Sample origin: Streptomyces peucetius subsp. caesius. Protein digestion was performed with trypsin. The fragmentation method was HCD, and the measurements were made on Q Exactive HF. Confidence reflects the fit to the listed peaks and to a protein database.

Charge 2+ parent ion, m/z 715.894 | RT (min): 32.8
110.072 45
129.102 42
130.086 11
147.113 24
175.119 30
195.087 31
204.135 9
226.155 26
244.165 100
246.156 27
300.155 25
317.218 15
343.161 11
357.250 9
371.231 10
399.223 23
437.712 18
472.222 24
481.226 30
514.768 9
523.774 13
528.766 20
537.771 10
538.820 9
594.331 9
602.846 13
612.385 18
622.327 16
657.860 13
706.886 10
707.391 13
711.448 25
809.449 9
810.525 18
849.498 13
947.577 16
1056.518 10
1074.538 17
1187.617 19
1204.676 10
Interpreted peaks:
Imm-H 110.072
y1-H2O 129.102
y1-NH3 130.086
y1 147.113
b2 195.087
y2-H2O 226.155
y2 244.165
y3 357.250
b8(2+) 437.712
b9-H2O(2+) 472.222
b9(2+) 481.226
b10-H2O(2+) 528.766
b10(2+) 537.771
a6 594.331
b6 622.327
parent-H2O(2+) 706.886
parent-H2O(2+) M+1 707.391
y7 809.449
b10-H2O 1056.518
b10 1074.538
b11 1187.617
Peptide: HGTLNVHDSLLPK (firm, 99%)
PTMs: none
Molecular formula: C63H103N19O19
Calculated monoisotopic mass: 1429.7678 Da
Intensity explained: 62%
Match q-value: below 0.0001
Protein: Methionyl-tRNA formyltransferase (OGH68_30800, A0ABY6IEU9)
Protein's organism: Streptomyces peucetius
Residues whose order the peaks leave open: H1-G2, T3-V6, H7-D8
Apparently also in the isolation window: KVGAEHVVGVALPR, 2+, precursor 716.43. Ions: y1 175.119, y6 612.385, y7 711.448, y8 810.525, y9 947.577, y12 1204.676